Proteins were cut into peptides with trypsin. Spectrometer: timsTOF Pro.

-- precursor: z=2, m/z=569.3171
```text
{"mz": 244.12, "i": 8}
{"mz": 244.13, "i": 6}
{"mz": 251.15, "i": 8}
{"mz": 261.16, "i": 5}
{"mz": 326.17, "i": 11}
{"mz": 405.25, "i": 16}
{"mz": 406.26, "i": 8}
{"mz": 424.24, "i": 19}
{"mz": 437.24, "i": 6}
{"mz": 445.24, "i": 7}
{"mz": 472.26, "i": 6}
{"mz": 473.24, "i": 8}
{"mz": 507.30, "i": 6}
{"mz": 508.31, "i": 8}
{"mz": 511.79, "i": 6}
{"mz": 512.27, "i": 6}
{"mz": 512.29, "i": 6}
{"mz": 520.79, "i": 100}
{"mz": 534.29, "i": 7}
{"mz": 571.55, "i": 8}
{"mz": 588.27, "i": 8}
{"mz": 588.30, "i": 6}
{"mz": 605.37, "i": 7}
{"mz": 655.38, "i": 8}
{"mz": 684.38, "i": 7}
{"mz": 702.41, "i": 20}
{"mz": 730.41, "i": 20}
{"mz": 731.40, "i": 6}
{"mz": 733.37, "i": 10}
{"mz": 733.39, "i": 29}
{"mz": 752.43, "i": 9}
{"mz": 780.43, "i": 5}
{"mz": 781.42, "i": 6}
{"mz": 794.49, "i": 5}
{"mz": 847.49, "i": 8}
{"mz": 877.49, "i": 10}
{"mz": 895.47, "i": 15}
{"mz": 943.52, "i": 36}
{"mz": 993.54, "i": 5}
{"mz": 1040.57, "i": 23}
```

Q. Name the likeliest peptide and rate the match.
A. PPPLPEVFNK - confident, 99%

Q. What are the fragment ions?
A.
m/z 507.30: y4
m/z 733.39: y6
m/z 943.52: y8
m/z 472.26: y8^2
m/z 1040.57: y9
m/z 520.79: y9^2
m/z 405.25: b4
m/z 730.41: b7
m/z 877.49: b8
m/z 244.13: y2-NH3
m/z 511.79: y9-H2O^2
m/z 512.27: y9-NH3^2
m/z 326.17: internal PEV
m/z 437.24: internal PLPE
m/z 473.24: internal PEVF
m/z 534.29: internal PPLPE

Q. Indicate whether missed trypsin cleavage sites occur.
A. It has none.

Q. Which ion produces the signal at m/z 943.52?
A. m/z 943.52 is labelled y8, which refers to the last 8 residues (PLPEVFNK), charge 1+.

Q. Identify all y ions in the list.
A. y4, y6, y8 and y9.

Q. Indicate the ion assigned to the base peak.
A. The peak at m/z 520.79 is the ion y9^2, which here means the last 9 residues (PPLPEVFNK), charge 2+.